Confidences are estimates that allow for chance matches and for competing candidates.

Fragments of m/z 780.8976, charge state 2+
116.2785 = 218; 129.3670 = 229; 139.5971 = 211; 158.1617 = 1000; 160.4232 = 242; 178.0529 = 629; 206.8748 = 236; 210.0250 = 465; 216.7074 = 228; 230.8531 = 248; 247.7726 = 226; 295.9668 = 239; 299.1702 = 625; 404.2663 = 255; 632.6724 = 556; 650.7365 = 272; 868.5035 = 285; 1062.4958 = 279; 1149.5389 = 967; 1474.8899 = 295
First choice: LGQLSC[Carbamidomethyl]ALC[Carbamidomethyl]NTPVK 60%
Measured neutral mass: 1559.781 Da
Interpreted peaks: {"299.1702": "b_3", "1062.4958": "y_9", "1149.5389": "y_10"}

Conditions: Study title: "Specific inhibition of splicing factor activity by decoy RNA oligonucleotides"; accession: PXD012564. The biological material was derived from Homo sapiens. Sample details: strain: HEK293; material: nuclear extract; extract: biotinylated RNA oligonucleotide pull-down. Protease used: trypsin. The instrument in this experiment was Q Exactive. Charge deconvolution was applied to those fragments whose charge was readable.